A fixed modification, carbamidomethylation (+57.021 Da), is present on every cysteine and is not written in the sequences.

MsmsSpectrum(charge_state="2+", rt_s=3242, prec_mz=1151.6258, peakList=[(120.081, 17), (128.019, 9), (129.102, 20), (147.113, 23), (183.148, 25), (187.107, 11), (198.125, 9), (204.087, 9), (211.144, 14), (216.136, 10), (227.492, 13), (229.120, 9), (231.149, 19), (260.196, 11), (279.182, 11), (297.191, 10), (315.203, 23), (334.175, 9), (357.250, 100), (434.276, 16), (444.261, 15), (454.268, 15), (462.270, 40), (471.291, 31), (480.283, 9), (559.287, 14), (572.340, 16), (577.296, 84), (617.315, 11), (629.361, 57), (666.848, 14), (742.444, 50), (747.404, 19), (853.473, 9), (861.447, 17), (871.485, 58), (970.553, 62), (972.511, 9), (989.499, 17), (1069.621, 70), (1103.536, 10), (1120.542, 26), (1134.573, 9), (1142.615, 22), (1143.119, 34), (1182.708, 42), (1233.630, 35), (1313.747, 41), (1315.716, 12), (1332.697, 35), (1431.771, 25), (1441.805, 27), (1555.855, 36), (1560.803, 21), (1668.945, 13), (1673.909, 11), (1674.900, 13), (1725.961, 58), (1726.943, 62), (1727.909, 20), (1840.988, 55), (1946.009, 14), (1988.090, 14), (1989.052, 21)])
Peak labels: y_1 (147.113); y_2 (260.196); y_3 (357.250); y_4 (471.291); y_5 (572.340); y_6 (629.361); y_7 (742.444); y_8 (871.485); y_9 (970.553); y_10 (1069.621); y_11 (1182.708); y_12 (1313.747); y_13 (1441.805); y_14 (1555.855); y_15 (1668.945); y_16 (1725.961); y_17 (1840.988); b_2 (216.136); b_3 (315.203); b_4 (462.270); b_5 (577.296); b_7 (747.404); b_8 (861.447); b_9 (989.499); b_10 (1120.542); b_11 (1233.630); b_11(2+) (617.315); b_12 (1332.697); b_12(2+) (666.848); b_13 (1431.771); b_14 (1560.803); b_15 (1673.909); b_18 (1946.009); y_1-18 (129.102); y_4-17 (454.268); y_8-18 (853.473); b_2-18 (198.125); b_3-18 (297.191); b_4-18 (444.261); b_5-18 (559.287); b_10-17 (1103.536); a_4 (434.276); p-18(2+) (1142.615); p-17(2+) (1143.119); internal PL-28 (183.148); internal SV (187.107); internal PL (211.144); internal VE (229.120); internal SVF (334.175); Imm-F (120.081); b_15+i (1674.900)
Proposed peptide: KSVFN[+0.9840]GLNQMIVVELGTNPLK [secure]
Elemental formula: C103H172N26O31S
Explained intensity: 87%
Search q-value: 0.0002
Measured neutral mass: 2301.237 Da
Order not fixed by the main ion series: K1-S2

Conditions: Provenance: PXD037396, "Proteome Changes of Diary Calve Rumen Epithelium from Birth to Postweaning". Sample organism: Bos taurus. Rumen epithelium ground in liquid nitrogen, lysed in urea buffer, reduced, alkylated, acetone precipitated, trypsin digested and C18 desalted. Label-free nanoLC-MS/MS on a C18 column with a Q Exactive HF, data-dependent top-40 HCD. Proteins were cut into peptides with trypsin. The measurements used Q Exactive HF as the mass spectrometer and HCD for fragmentation.